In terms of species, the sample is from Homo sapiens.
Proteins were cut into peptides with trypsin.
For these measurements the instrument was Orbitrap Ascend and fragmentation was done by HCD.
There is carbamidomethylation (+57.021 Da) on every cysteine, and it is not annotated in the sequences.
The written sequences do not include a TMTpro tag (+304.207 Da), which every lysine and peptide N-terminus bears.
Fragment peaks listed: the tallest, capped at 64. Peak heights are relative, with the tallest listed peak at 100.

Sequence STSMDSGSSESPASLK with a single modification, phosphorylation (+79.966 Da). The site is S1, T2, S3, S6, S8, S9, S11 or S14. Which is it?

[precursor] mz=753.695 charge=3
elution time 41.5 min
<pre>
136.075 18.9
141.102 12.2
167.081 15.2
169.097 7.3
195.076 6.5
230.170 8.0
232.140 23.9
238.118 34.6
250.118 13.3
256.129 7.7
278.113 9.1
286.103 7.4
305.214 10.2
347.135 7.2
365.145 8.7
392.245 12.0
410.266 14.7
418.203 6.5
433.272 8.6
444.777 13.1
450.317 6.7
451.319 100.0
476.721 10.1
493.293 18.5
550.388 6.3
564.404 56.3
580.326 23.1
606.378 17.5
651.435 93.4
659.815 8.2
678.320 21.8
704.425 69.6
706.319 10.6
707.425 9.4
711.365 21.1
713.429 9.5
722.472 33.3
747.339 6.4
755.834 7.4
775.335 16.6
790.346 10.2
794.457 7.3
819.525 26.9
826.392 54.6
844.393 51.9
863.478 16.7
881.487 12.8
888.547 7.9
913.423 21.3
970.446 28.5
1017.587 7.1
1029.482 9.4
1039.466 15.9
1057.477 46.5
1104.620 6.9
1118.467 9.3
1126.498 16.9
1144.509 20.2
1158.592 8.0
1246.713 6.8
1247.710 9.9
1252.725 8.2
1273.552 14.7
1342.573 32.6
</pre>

ion(s): b9 at 1144.509 and b10 at 1273.552 | fits: S11 | does not fit: S9. Looking at b8 at 1057.477, b9 at 1144.509 and b10 at 1273.552, the match is with S11, not with S8. Supporting ion data: y3 at 651.435, y4 at 722.472 and y5 at 819.525. Fit: S11, not S14. The modification sits at S11, so the peptide is STSMDSGSSES[+79.9663]PASLK.

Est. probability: 0.99
Fragment assignments: 451.319 is y1, 651.435 is y3, 564.404 is y2, 826.392 is b5, 1057.477 is b8, 238.118 is int. PAS-H2O, 722.472 is y4, 1342.573 is b11-H3PO4, 970.446 is b7, 819.525 is y5, 580.326 is b3, 913.423 is b6, 711.365 is b4, 1144.509 is b9, 493.293 is b2, 1126.498 is b9-H2O, 1039.466 is b8-H2O, 1273.552 is b10, 410.266 is y5++, 444.777 is y6-H3PO4++, 141.102 is int. PA-CO, 392.245 is b1, 305.214 is cleaved tag, 1029.482 is a8, 888.547 is y6-H3PO4, 256.129 is int. PAS, 169.097 is int. PA, 1017.587 is y7-H3PO4, 1104.620 is y8-H3PO4